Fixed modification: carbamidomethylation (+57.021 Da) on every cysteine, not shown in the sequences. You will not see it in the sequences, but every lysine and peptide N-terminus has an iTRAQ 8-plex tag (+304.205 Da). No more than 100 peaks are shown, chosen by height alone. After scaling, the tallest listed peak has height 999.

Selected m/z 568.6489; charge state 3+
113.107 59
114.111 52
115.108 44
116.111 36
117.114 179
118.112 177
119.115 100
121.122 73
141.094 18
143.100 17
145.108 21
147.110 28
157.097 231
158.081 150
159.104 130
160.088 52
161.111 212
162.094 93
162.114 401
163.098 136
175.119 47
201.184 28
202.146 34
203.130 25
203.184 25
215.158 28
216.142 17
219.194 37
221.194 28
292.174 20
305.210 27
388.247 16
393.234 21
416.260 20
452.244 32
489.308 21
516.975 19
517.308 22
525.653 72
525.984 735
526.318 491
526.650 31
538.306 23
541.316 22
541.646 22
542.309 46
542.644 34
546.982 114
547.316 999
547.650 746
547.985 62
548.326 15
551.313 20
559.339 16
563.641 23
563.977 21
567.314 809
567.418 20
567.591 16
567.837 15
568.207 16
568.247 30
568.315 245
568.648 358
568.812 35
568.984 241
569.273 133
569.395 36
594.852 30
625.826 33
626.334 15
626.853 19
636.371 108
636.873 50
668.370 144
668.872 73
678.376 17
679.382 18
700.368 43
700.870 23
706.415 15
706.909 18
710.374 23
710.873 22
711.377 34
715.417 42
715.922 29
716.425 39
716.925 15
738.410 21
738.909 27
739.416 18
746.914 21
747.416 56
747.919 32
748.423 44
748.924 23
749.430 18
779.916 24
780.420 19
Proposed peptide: M(ox)AGM(ox)KEQLR
Estimated confidence: highly likely, 90%
Chemical formula: C57[13C]14H126N20[15N]2O21S2
Theoretical neutral mass: 1702.9320 Da
Share of listed intensity explained: 37%
Cleavages seen: 4 of 8
From protein: Pyruvate kinase (PK4, Q2TSW7)
Residues: 500-508
Protein's organism: Phaeodactylum tricornutum
Peaks accounted for: 113.11 -> reporter, 114.11 -> reporter, 115.11 -> reporter, 116.11 -> reporter, 117.11 -> reporter, 118.11 -> reporter, 119.12 -> reporter, 121.12 -> reporter, 175.12 -> y1, 305.21 -> tag ion, 416.26 -> y3, 452.24 -> b1, 489.31 -> y5++, 547.32 -> p-CH4SO+++, 547.65 -> p-CH4SO+++ isotope, 547.99 -> p-CH4SO+++ 2nd isotope, 568.65 -> p+++, 568.98 -> p+++ isotope, 594.85 -> y8-CH4SO++, 626.85 -> y8++, 700.37 -> b7-NH3++, 700.87 -> b7-NH3++ isotope

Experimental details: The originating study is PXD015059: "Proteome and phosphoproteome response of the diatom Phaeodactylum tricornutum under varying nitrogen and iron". The sample comes from Phaeodactylum tricornutum. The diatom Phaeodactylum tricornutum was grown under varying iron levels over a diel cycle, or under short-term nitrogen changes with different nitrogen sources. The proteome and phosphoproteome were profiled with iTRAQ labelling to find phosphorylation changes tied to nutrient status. Protease: trypsin. Instrument: LTQ Orbitrap Velos.